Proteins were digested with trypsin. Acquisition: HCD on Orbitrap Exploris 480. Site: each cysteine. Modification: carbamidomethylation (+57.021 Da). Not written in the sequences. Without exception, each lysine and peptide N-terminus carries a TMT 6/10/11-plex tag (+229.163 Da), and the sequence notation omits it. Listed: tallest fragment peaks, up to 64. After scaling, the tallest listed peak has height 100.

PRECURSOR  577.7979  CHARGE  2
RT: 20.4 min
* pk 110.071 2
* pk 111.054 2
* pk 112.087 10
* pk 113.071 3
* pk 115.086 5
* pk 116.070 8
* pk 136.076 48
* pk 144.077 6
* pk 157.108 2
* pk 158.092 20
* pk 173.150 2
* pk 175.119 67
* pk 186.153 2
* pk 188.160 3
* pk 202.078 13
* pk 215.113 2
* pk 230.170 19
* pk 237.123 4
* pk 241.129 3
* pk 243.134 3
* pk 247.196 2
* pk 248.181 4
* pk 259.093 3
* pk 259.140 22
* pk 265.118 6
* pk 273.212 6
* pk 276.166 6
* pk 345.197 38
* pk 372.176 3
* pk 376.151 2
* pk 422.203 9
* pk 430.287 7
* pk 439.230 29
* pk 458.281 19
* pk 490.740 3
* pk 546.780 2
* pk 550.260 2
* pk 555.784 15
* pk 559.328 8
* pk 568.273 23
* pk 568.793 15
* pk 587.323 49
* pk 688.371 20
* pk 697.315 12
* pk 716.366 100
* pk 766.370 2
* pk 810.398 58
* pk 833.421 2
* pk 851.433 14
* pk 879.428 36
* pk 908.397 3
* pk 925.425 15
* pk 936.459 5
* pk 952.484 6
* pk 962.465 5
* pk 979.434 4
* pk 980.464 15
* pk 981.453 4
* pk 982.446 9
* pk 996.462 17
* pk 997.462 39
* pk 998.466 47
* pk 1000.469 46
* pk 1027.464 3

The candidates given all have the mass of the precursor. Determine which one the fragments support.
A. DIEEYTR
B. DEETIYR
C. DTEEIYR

Answer: A
A count of matched b and y ions gives 11 for A, 4 for B and 4 for C.

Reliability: confident
Identified fragments: 175.12 y1 +R, 276.17 y2 +T, 439.23 y3 +Y, 568.27 y4 +E, 697.32 y5 +E, 810.40 y6 +I, 345.20 b1 +D, 458.28 b2 +I, 587.32 b3 +E, 716.37 b4 +E, 879.43 b5 +Y, 157.11 y1-H2O, 158.09 y1-NH3, 259.14 y2-NH3, 422.20 y3-NH3, 550.26 y4-H2O, 962.47 b6-H2O, 430.29 a2, 559.33 a3, 688.37 a4, 851.43 a5, 568.79 p-H2O++, 237.12 internal YT-CO, 243.13 internal IE, 259.09 internal EE, 265.12 internal YT, 372.18 internal IEE, 112.09 imm R-NH3, 136.08 imm Y, 230.17 tag ion